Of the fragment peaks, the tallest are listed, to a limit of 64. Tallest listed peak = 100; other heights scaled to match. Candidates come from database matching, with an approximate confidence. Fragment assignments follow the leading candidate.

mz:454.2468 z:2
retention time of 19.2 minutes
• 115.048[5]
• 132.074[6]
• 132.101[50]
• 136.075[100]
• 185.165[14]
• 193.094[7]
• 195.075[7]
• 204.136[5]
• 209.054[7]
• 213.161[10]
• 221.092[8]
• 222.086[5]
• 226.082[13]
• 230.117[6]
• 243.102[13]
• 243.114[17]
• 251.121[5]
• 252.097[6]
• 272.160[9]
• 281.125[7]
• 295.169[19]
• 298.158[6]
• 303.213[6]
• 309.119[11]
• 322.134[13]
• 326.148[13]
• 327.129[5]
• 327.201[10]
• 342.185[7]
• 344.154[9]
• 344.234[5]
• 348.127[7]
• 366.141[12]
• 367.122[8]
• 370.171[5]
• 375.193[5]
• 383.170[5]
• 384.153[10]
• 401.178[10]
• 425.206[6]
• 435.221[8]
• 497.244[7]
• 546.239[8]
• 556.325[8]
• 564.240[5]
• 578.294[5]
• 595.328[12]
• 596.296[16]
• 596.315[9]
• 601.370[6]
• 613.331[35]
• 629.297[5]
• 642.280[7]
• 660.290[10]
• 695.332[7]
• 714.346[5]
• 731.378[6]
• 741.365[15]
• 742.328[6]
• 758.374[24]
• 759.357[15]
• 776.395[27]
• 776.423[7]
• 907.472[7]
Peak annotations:
136.075 Y immonium
132.101 y1
613.331 b6
776.395 b7
758.374 b7-18
295.169 y2
596.296 b6-17
759.357 b7-17
185.165 a2
326.148 internal NQT-18
595.328 b6-18
401.178 internal NQTG
213.161 b2
327.201 b3
344.154 internal NQT
221.092 internal GY
435.221 y4-18
556.325 b5
193.094 internal GY-28
695.332 y6
230.117 internal QT
Rank 1: LVNQTGYL (near certain, 98%)
Modifications: none | Chemical formula: C41H66N10O13 | Theoretical neutral mass: 906.4811 Da | Explained intensity: 56% | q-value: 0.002 | Measured neutral mass: 906.479 Da | Residues whose order the peaks leave open: L1-V2, Q4-T5

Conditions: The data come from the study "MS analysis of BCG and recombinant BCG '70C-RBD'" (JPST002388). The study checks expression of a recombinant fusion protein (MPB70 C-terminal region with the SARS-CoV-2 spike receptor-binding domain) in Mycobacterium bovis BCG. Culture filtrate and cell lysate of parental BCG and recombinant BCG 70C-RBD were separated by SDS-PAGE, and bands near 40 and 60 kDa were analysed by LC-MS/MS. Conditions of this sample: organism: Mycobacterium bovis BCG; medium: Sauton medium; extract: SDS-PAGE gel band, in-gel trypsin digest. The protein sample was treated with trypsin for digestion. Spectrometer: TripleTOF 5600.